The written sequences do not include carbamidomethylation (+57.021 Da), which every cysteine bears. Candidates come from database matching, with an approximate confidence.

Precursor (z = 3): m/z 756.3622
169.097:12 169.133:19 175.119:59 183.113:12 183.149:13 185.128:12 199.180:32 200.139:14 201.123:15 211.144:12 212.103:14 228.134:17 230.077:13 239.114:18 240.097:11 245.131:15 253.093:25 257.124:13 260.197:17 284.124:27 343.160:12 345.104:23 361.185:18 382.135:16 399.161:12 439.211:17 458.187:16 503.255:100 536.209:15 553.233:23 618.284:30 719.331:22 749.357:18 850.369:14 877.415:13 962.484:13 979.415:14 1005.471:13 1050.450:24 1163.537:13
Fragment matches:
175.12	y1 +R
503.26	y5
618.28	y6 +D
719.33	y7 +T
850.37	y8 +M
979.42	y9 +E
1050.45	y10 +A
1163.54	y11 +I
253.09	b2 +DH
749.36	b6
877.42	b7 +Q
439.21	b7^2
1005.47	b8 +Q
183.15	PI-CO internal
185.13	IA internal
200.14	QV-CO internal
211.14	PI internal
228.13	QV internal
230.08	DGG internal
257.12	QQ internal
Candidate: DHDK[Carbamyl]PIQQVIAEMTDGGVDR, probability 0.85 / something else, probability 0.15
PTMs: carbamylation on K4; Elemental formula: C93H151N29O35S; Mass error: -0.0 ppm; Bonds covered: 12 of 19; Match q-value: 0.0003

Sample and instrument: Proteolysis: trypsin. Ions fragmented via HCD.